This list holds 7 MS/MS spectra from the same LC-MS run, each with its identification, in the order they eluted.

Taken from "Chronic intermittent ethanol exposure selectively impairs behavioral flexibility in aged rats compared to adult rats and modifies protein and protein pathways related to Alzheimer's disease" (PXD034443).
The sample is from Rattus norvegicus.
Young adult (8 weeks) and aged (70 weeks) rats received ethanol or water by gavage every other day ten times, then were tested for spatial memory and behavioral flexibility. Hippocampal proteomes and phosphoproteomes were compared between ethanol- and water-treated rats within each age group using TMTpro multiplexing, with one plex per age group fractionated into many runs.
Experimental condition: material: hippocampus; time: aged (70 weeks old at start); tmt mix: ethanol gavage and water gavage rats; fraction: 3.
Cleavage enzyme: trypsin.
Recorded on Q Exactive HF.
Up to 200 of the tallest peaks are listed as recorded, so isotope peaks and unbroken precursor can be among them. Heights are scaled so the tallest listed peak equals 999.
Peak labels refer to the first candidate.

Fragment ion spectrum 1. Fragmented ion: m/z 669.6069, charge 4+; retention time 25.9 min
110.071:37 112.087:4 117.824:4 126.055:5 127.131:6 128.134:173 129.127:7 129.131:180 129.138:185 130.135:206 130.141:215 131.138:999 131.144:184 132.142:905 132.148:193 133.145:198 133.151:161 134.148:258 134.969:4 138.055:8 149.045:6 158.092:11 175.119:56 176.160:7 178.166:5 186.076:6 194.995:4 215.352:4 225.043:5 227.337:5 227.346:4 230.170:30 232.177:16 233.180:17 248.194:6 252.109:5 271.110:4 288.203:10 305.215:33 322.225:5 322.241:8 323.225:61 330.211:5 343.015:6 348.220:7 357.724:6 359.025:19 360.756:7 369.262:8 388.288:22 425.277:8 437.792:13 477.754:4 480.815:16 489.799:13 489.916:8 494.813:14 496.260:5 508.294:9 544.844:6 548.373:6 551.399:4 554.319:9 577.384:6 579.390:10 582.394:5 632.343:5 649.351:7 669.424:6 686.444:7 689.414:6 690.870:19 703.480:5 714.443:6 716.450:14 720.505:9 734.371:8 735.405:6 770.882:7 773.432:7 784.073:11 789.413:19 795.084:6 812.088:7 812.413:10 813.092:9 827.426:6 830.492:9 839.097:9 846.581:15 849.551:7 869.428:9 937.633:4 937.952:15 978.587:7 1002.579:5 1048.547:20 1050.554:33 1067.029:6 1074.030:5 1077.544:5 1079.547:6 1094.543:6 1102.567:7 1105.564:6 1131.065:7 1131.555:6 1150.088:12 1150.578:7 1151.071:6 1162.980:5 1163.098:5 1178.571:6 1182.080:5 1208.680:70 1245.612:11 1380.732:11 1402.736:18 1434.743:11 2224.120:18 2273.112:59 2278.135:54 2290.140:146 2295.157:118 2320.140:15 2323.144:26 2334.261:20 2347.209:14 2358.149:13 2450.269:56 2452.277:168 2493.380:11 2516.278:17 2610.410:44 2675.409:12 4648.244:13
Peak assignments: immonium H (110.07), immonium R-NH3 (112.09), reporter ion (127.13), reporter ion (128.13), reporter ion (129.13), reporter ion (129.13), reporter ion (129.14), reporter ion (130.14), reporter ion (130.14), reporter ion (131.14), reporter ion (131.14), reporter ion (132.14), reporter ion (132.15), reporter ion (133.15), reporter ion (133.15), reporter ion (134.15), y1-NH3 (158.09), y1 (175.12), y2 (288.20), whole tag (305.22), b3^3 (330.21), y3^2 (360.76), b1^2 (369.26), y4^2 (425.28), b2^2 (437.79), y5^2 (489.80), b7^3 (489.92), b3^2 (494.81), y6^2 (554.32), y9^2 (690.87), y3-NH3 (703.48), y3 (720.51), b7^2 (734.37), y10^2 (770.88), a2 (846.58), y4 (849.55), y5 (978.59), y7 (1208.68), y9 (1380.73), precursor (2675.41)
Suggested sequence: [TMTpro]-K[TMTpro]HNM[Oxidation]C[Carbamidomethyl]GDTEEEK[TMTpro]IR, 99%
Protein's organism: Rattus norvegicus

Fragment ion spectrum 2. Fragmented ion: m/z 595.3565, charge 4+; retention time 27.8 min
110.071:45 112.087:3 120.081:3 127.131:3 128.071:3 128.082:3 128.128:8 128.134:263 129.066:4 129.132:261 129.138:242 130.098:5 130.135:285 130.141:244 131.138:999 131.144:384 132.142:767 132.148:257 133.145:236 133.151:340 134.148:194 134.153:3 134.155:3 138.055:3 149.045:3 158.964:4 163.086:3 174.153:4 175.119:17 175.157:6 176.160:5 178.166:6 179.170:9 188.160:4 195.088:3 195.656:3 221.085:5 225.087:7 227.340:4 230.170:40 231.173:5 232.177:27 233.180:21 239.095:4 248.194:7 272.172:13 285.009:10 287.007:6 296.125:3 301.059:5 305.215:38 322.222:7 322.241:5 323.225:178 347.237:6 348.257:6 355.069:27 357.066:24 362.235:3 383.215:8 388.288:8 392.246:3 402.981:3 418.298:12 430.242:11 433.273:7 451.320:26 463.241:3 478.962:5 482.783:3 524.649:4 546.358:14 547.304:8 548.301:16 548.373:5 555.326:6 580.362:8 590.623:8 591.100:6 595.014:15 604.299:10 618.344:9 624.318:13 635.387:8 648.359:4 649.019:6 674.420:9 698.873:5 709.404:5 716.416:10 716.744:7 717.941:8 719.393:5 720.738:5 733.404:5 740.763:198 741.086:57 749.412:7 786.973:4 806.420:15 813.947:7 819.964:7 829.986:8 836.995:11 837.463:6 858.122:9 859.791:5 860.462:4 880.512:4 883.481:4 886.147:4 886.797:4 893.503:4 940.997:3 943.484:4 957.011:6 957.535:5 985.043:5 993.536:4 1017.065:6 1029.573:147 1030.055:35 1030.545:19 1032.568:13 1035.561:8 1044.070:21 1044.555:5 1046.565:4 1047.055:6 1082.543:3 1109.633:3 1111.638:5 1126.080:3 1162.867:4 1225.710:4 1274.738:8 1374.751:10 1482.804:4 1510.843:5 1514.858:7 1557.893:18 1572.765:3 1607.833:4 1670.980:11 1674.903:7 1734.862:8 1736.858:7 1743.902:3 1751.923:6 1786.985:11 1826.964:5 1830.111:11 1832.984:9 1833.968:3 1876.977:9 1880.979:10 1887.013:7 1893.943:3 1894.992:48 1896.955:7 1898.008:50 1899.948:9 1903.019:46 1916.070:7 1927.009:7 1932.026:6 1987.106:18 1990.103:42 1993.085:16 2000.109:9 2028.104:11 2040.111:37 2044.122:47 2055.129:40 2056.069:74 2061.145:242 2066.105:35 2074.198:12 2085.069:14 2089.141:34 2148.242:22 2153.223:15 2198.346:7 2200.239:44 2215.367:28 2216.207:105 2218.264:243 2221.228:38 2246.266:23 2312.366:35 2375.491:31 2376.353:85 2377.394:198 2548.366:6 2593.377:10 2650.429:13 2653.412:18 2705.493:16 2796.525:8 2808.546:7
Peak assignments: reporter ion (127.13), reporter ion (128.13), reporter ion (128.13), reporter ion (129.13), reporter ion (129.14), reporter ion (130.14), reporter ion (130.14), reporter ion (131.14), reporter ion (131.14), reporter ion (132.14), reporter ion (132.15), reporter ion (133.15), reporter ion (133.15), reporter ion (134.15), reporter ion (134.15), reporter ion (134.16), whole tag (305.22), b1 (433.27), y1 (451.32), b2 (548.30), b4^2 (555.33), y2 (580.36), precursor-NH3^4 (591.10), y5^2 (635.39), y3 (709.40), y4 (837.46)
Suggested sequence: [TMTpro]-QDK[TMTpro]EK[TMTpro]QEEK[TMTpro], 90%
Protein's organism: Rattus norvegicus

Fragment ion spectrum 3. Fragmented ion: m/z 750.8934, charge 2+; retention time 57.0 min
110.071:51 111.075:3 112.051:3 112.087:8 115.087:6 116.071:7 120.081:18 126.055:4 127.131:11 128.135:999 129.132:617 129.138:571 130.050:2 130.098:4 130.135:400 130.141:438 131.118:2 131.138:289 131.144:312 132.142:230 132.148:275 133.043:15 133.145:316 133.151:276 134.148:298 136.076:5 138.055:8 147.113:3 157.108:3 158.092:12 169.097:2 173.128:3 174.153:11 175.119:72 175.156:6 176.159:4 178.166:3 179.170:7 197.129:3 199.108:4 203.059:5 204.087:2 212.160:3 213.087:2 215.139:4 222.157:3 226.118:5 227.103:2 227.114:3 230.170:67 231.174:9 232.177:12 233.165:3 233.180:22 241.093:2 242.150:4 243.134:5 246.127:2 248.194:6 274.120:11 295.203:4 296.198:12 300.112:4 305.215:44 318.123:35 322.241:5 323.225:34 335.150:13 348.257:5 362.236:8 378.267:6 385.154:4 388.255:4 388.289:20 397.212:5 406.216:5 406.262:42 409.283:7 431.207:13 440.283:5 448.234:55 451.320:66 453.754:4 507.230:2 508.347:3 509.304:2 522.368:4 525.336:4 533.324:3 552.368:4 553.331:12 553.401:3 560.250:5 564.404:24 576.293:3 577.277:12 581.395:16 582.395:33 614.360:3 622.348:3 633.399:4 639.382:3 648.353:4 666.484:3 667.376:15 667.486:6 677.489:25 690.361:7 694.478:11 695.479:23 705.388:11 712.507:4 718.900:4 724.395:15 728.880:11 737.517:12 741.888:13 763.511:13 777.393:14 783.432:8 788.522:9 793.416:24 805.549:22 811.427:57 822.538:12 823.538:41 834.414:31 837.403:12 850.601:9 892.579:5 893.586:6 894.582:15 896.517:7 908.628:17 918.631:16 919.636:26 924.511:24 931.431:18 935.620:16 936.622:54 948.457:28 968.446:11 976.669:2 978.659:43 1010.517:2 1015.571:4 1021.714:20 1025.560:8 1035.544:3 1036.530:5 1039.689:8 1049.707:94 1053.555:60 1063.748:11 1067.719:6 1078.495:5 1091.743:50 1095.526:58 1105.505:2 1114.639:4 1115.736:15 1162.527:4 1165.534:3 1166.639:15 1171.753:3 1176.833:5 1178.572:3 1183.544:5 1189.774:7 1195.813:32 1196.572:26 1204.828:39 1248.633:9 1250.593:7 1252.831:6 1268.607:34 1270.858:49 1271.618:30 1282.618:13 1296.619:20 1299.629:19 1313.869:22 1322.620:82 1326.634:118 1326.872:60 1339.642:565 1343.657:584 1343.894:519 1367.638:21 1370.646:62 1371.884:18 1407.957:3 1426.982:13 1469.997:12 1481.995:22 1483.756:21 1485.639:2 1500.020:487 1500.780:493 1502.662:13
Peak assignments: immonium R-NH3 (112.09), immonium F (120.08), reporter ion (127.13), reporter ion (128.14), reporter ion (129.13), reporter ion (129.14), reporter ion (130.14), reporter ion (130.14), reporter ion (131.14), reporter ion (131.14), reporter ion (132.14), reporter ion (132.15), immonium C(cam) (133.04), reporter ion (133.15), reporter ion (133.15), reporter ion (134.15), y1-H2O (157.11), y1-NH3 (158.09), y1 (175.12), whole tag (305.22), y2-NH3 (318.12), y2 (335.15), a1 (378.27), b1 (406.26), y3-NH3 (431.21), y3 (448.23), a2 (525.34), b2 (553.33), y4-NH3 (560.25), y4 (577.28), a3 (639.38), b3 (667.38), y5 (690.36), b4 (724.40), precursor-H2O^2 (741.89), y6 (777.39), a5 (783.43), b5-H2O (793.42), b5 (811.43), y7 (834.41), a6 (896.52), b6 (924.51), y8-NH3 (931.43), y8 (948.46), a7 (1025.56), b7-H2O (1035.54), b7-NH3 (1036.53), b7 (1053.56), y9-NH3 (1078.50), y9 (1095.53), b8 (1166.64), precursor (1500.78)
Suggested sequence: [TMTpro]-TFNGSIELC[Carbamidomethyl]R, 90%
Protein's organism: Rattus norvegicus

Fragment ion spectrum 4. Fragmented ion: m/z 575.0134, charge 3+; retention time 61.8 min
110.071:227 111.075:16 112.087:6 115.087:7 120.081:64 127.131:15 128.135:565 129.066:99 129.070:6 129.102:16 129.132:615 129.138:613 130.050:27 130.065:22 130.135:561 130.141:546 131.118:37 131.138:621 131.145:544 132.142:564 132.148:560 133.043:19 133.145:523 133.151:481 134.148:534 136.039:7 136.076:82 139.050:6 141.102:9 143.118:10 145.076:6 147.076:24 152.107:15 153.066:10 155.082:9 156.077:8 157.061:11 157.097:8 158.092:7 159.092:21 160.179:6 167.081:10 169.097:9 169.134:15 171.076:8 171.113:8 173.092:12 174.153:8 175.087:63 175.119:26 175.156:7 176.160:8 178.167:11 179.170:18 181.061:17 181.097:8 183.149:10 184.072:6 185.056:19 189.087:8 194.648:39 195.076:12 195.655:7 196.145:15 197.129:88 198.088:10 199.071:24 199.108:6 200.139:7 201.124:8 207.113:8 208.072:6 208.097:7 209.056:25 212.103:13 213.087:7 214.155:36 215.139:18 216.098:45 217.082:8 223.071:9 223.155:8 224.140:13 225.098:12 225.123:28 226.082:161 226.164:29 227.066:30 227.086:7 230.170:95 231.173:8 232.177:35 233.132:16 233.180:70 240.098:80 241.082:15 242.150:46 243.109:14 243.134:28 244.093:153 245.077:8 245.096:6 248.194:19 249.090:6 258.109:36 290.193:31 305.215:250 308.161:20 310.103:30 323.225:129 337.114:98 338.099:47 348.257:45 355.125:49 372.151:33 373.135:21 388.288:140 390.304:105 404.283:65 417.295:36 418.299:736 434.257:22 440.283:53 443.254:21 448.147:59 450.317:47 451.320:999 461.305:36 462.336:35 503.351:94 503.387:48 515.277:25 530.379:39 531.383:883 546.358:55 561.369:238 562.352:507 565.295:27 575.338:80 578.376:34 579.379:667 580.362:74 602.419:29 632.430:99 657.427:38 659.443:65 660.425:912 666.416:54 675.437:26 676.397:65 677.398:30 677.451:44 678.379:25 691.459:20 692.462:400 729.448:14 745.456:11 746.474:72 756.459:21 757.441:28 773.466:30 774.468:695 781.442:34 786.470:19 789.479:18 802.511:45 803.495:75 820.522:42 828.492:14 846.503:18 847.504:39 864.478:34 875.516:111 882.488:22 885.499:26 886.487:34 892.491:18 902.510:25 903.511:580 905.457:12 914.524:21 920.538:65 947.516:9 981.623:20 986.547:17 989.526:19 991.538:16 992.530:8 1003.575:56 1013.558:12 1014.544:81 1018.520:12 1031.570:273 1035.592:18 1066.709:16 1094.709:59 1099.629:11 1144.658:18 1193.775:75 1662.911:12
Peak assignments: reporter ion (127.13), reporter ion (128.14), reporter ion (129.13), reporter ion (129.14), reporter ion (130.14), reporter ion (130.14), reporter ion (131.14), reporter ion (131.15), reporter ion (132.14), reporter ion (132.15), reporter ion (133.15), reporter ion (133.15), reporter ion (134.15), int QL-CO (214.16), int LE-CO (215.14), int EN-CO (216.10), int LE-H2O (225.12), int EN-H2O (226.08), y1^2 (226.16), int EN-H2O 13C (227.09), int EQ-H2O (240.10), int QL (242.15), int LE (243.13), int EN (244.09), int EN 13C (245.10), int EQ (258.11), y2^2 (290.19), whole tag (305.22), int ENE-H2O (355.13), int NEQ (372.15), int ENE (373.14), a1 (390.30), b1 (418.30), y1 (451.32), a2 (503.39), b2 (531.38), y2-H2O (561.37), y2-NH3 (562.35), y2 (579.38), a3 (632.43), b3 (660.43), y3-NH3 (675.44), y3 (692.46), a4 (746.47), b4-H2O (756.46), b4-NH3 (757.44), b4 (774.47), y4-H2O (802.51), y4-NH3 (803.50), y4 (820.52), a5 (875.52), b5-H2O (885.50), b5-NH3 (886.49), b5 (903.51), a6 (1003.58), b6-H2O (1013.56), b6-NH3 (1014.54), b6 (1031.57), b7 (1144.66)
Suggested sequence: [TMTpro]-LLENEQLQK[TMTpro], 99%
Protein's organism: Rattus norvegicus

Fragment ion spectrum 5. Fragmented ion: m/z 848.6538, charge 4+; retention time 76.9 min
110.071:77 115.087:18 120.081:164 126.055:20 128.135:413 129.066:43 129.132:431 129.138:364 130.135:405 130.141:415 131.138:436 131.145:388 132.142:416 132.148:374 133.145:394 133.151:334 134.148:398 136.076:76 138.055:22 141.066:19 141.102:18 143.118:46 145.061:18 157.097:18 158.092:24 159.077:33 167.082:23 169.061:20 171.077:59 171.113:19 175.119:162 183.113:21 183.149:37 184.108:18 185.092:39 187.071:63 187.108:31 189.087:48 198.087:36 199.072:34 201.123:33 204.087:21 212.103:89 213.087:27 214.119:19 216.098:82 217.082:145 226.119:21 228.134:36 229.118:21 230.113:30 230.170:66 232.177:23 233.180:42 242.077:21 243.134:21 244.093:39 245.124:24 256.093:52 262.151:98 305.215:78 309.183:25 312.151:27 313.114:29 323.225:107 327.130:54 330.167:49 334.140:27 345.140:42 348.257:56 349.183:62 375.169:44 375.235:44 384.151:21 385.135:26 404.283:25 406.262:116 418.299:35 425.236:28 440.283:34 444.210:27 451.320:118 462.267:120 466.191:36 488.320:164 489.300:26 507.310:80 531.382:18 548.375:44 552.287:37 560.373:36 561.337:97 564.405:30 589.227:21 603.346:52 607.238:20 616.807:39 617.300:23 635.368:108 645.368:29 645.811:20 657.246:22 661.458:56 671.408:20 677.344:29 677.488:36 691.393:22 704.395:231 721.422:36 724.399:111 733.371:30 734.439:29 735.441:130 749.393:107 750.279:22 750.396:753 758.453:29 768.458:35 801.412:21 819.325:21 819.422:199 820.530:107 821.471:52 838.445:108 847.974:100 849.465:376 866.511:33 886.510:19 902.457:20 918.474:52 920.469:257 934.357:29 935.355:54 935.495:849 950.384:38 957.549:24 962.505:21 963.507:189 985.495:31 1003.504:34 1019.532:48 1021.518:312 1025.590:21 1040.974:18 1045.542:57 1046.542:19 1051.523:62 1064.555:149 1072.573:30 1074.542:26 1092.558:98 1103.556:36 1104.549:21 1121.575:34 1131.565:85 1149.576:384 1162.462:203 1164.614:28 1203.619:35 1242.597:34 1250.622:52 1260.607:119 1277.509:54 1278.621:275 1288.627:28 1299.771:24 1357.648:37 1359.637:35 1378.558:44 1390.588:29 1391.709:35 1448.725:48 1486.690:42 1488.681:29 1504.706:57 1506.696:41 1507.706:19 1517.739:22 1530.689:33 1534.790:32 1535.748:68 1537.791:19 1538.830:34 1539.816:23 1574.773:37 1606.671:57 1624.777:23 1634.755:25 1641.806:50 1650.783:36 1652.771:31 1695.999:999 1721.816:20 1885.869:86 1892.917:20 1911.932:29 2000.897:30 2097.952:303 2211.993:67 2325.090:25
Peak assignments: immonium F (120.08), reporter ion (128.14), int GA (129.07), reporter ion (129.13), reporter ion (129.14), reporter ion (130.14), reporter ion (130.14), reporter ion (131.14), reporter ion (131.15), reporter ion (132.14), reporter ion (132.15), reporter ion (133.15), reporter ion (133.15), reporter ion (134.15), int TG-H2O (141.07), int GI-CO (143.12), int GS (145.06), y1-NH3 (158.09), int TG (159.08), int GE-H2O (169.06), int GI (171.11), y1 (175.12), int LS-H2O (183.11), int GE (187.07), int SE-CO (189.09), int NT-H2O (198.09), int SE-H2O (199.07), int LS (201.12), int TQ-H2O (212.10), int VN (214.12), int NT (216.10), int SE (217.08), int DL (229.12), int TQ (230.11), int IE (243.13), int QD (244.09), y2-NH3 (245.12), y2 (262.15), whole tag (305.22), int TQD-H2O (327.13), int TDL (330.17), int FAD (334.14), int TQD (345.14), y3 (375.24), b1 (406.26), int TQDV (444.21), y4 (488.32), b2-H2O (489.30), b2 (507.31), y5 (603.35), b3 (635.37), y6 (704.40), b4-NH3 (733.37), b4 (750.40), y7-H2O (801.41), y7 (819.42), y8-H2O (902.46), y8 (920.47), b6 (963.51), y9-H2O (1003.50), y9 (1021.52), b7 (1064.56), y10-H2O (1074.54), y10 (1092.56), b8 (1121.58), y11-H2O (1131.57), y11 (1149.58), b9 (1250.62), y12-H2O (1260.61), y12 (1278.62), y13 (1391.71), y14 (1448.73), b12-NH3 (1506.70), b12-NH3 13C (1507.71), y15-H2O (1517.74), y15 (1535.75), y16 (1650.78), b13-H2O (1652.77), y17 (1721.82), b17 (2000.90)
Suggested sequence: [TMTpro]-TTQDVNTGEGSEFADSGIEGATTDTDLLSR, 99%
Protein's organism: Rattus norvegicus

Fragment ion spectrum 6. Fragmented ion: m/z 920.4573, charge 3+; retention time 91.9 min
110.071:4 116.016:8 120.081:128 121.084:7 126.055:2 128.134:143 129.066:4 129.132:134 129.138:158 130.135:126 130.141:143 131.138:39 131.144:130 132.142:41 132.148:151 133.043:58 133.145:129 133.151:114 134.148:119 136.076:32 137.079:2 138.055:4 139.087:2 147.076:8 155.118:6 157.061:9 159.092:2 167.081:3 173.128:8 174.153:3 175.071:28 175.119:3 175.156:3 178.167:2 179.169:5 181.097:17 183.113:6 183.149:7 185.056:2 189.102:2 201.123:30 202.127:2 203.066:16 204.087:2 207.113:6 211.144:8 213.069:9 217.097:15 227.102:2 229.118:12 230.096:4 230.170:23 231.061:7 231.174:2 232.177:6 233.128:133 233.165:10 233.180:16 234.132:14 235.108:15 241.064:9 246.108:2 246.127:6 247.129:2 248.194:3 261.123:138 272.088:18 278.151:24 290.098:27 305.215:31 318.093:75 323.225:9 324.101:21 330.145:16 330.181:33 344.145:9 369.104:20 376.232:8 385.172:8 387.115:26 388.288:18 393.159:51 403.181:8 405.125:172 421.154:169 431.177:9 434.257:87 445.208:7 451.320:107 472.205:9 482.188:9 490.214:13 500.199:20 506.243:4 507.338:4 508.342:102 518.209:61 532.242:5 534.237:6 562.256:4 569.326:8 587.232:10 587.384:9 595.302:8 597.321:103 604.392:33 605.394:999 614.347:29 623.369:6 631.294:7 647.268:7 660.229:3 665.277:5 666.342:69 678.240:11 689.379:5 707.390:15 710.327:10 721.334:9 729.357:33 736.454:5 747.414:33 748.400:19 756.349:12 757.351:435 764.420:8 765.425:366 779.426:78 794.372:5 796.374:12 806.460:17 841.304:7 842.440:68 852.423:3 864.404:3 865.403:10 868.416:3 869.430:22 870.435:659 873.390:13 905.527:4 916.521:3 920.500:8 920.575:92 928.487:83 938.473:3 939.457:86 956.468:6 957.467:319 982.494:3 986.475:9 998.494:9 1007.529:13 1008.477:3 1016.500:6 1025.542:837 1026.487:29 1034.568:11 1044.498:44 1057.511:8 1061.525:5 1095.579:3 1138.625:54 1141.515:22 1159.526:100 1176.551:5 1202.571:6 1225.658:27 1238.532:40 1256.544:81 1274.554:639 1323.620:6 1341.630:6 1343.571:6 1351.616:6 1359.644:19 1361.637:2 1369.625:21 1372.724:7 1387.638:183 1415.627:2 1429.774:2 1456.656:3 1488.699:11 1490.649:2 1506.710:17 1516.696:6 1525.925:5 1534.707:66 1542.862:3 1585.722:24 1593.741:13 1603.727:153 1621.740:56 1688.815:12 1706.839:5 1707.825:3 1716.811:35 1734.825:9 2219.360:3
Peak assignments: immonium F (120.08), immonium F 13C (121.08), reporter ion (128.13), reporter ion (129.13), reporter ion (129.14), reporter ion (130.14), reporter ion (130.14), reporter ion (131.14), reporter ion (131.14), reporter ion (132.14), reporter ion (132.15), immonium C(cam) (133.04), reporter ion (133.15), reporter ion (133.15), reporter ion (134.15), immonium Y (136.08), immonium Y 13C (137.08), int SS-CO (147.08), int SS-H2O (157.06), int IS-CO (173.13), int SS (175.07), int IS-H2O (183.11), int LP-CO (183.15), int SD-H2O (185.06), int IS (201.12), int IS 13C (202.13), int SD (203.07), int FS-CO (207.11), int LP (211.14), int FS-H2O (217.10), int DL (229.12), int DD (231.06), int PY-CO (233.13), int PY-CO 13C (234.13), int FS (235.11), int PY (261.12), int SSD-H2O (272.09), int SSD (290.10), whole tag (305.22), int SDD (318.09), int YC[Carbamidomethyl] (324.10), int DDL (344.15), int ISSD (403.18), int SSDD (405.13), int PYC[Carbamidomethyl] (421.15), int SDDL (431.18), b1 (434.26), y1 (451.32), y2 (508.34), int PYC[Carbamidomethyl]P (518.21), int LPYC[Carbamidomethyl] (534.24), a2 (569.33), y3-H2O (587.38), b2 (597.32), y3 (605.39), a3 (729.36), y4-H2O (747.41), y4-NH3 (748.40), b3 (757.35), y4 (765.43), a4 (842.44), b4-H2O (852.42), b4 (870.44), y5 (928.49), b5-H2O (939.46), b5 (957.47), a6 (1016.50), y6 (1025.54), b6-H2O (1026.49), b6 (1044.50), y7 (1138.63), b7-H2O (1141.52), b7 (1159.53), y8 (1225.66), b8-H2O (1256.54), b8 (1274.55), a9 (1359.64), b9-H2O (1369.63), y9 (1372.72), b9 (1387.64), a10 (1506.71), b10-H2O (1516.70), b10 (1534.71), a11 (1593.74), b11-H2O (1603.73), b11 (1621.74), b12-H2O (1716.81), b12 (1734.83)
Suggested sequence: [TMTpro]-EYC[Carbamidomethyl]ISSDDLFSLPYC[Carbamidomethyl]PGK[TMTpro], 99%
Protein's organism: Rattus norvegicus

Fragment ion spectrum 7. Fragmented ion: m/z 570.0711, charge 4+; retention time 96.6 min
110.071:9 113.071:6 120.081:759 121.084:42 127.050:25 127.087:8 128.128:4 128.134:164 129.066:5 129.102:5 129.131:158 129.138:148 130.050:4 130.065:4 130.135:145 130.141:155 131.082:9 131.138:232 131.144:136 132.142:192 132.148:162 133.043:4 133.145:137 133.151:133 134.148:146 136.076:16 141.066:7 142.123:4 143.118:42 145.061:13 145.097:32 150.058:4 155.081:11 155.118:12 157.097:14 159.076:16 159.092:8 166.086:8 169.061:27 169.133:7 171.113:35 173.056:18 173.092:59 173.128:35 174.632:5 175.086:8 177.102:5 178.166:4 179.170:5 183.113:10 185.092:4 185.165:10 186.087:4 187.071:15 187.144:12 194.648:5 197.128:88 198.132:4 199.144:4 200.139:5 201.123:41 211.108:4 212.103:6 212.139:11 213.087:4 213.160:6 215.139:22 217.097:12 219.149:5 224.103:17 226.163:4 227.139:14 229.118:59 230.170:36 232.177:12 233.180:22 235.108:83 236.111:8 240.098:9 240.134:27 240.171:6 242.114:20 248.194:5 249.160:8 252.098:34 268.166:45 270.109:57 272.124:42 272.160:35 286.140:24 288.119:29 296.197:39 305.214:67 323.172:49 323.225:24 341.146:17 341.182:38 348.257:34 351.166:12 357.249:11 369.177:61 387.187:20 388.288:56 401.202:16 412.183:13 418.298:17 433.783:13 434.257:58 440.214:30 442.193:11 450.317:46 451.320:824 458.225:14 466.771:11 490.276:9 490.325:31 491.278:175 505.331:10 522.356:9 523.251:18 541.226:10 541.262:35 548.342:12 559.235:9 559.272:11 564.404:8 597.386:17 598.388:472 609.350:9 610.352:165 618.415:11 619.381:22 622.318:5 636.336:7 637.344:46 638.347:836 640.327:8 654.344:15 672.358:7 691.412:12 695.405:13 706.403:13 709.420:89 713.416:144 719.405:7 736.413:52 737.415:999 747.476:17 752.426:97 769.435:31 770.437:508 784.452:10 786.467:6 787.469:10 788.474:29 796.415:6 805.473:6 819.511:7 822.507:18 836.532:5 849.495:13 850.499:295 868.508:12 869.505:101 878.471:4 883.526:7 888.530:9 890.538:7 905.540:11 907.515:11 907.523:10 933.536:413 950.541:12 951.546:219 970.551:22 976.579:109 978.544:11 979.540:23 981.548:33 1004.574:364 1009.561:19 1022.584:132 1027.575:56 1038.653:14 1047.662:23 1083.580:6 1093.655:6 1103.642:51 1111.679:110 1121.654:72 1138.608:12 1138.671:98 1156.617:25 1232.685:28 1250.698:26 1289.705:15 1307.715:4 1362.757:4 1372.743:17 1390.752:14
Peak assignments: immonium F (120.08), immonium F 13C (121.08), reporter ion (128.13), reporter ion (128.13), int VG-CO (129.10), reporter ion (129.13), reporter ion (129.14), reporter ion (130.14), reporter ion (130.14), int GT-CO (131.08), reporter ion (131.14), reporter ion (131.14), reporter ion (132.14), reporter ion (132.15), reporter ion (133.15), reporter ion (133.15), reporter ion (134.15), int GT-H2O (141.07), int AV-CO (143.12), int GD-CO (145.06), int TA-CO (145.10), int TA-H2O (155.08), int VG (157.10), int GT (159.08), int EG-H2O (169.06), int AV (171.11), int GD (173.06), int TA (173.09), int TV-CO (173.13), int TV-H2O (183.11), int VL-CO (185.17), int EG (187.07), int LT-CO (187.14), int LT-H2O (197.13), int LT-H2O 13C (198.13), int TV (201.12), int VE-H2O (211.11), int VL (213.16), int LT (215.14), y1^2 (226.16), int VE (229.12), int EGT-H2O (270.11), int VGD (272.12), int TAV (272.16), int VEG (286.14), int EGT (288.12), whole tag (305.21), int VEGT (387.19), int TAVE (401.20), b1 (434.26), y1 (451.32), b2 (491.28), y2 (598.39), a3 (610.35), b3 (638.35), y3-H2O (695.41), a4 (709.42), y3 (713.42), b4-H2O (719.41), b4 (737.42), y4-H2O (752.43), y4 (770.44), a5 (822.51), b5 (850.50), y5 (869.51), b6-H2O (933.54), b6 (951.55), y6 (970.55), b7-H2O (1004.57), y7-H2O (1009.56), b7 (1022.58), y7 (1027.58), a8 (1093.66), b8-H2O (1103.64), b8 (1121.65), y8-H2O (1138.61), y8 (1156.62), b9-H2O (1232.69), b9 (1250.70), b10-H2O (1289.71), b10 (1307.72), b11-H2O (1390.75)
Suggested sequence: [TMTpro]-EGFVLTAVEGTVGDFK[TMTpro], 99%
Protein's organism: Rattus norvegicus